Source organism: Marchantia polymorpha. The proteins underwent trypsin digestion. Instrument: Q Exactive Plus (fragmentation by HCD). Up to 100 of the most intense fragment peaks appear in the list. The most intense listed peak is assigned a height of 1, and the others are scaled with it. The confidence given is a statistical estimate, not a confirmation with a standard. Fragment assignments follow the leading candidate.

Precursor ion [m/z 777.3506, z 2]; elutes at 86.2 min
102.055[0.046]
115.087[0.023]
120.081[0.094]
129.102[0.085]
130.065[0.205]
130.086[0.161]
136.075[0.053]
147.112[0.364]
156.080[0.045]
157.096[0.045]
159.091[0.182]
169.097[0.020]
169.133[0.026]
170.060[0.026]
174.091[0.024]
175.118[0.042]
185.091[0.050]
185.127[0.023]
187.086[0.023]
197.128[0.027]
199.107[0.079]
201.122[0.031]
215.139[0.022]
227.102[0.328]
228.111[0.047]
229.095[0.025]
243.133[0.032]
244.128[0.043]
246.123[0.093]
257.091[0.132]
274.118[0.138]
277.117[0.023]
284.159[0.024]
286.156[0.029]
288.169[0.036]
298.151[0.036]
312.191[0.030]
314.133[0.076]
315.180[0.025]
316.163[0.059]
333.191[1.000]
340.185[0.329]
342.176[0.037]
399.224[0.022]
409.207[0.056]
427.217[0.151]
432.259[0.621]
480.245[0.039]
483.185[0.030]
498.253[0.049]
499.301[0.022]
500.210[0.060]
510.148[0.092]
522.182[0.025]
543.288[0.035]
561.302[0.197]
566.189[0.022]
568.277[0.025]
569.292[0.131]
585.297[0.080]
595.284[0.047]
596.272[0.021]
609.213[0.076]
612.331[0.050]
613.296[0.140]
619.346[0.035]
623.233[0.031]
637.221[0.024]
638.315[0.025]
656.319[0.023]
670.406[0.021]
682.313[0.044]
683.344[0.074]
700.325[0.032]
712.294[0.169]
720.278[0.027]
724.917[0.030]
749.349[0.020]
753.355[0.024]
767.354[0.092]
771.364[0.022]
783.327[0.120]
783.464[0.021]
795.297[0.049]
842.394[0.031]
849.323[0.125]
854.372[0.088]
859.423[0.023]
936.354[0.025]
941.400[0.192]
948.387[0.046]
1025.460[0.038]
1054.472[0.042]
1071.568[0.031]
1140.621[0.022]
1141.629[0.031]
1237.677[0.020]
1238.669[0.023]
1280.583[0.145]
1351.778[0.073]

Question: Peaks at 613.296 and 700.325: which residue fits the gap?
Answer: The gap equals 87.029 and corresponds to serine (S), which has a residue mass of 87.032.

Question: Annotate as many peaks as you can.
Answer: y1 = 147.112, y2 = 333.191, y3 = 432.259, y4 = 561.302, y5 = 712.294, y6 = 783.327, y7 = 854.372, y8 = 941.400, y11 = 1280.583, b2 = 274.118, b4 = 500.210, b5 = 613.296, b6 = 700.325, b7 = 771.364, b8 = 842.394, y1-H2O = 129.102, y1-NH3 = 130.086, y2-H2O = 315.180, y2-NH3 = 316.163, y4-H2O = 543.288, b5-H2O = 595.284, b6-H2O = 682.313, b7-H2O = 753.355, a2 = 246.123, a5 = 585.297, int(SP-CO) = 157.096, int(SP) = 185.091, int(PE-CO) = 199.107, int(LS) = 201.122, int(EL-CO) = 215.139, int(PE) = 227.102, int(EL) = 243.133, int(VW) = 286.156, int(SPE) = 314.133, int(PEL) = 340.185, int(SPEL) = 427.217, int(PELSA) = 498.253, int(C[Trioxidation]EVW) = 566.189, int(PELSAA) = 569.292, Imm-E = 102.055, Imm-W = 159.091

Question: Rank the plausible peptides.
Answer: WSPELSAAC[Trioxidation]EVWK (prob. 0.90)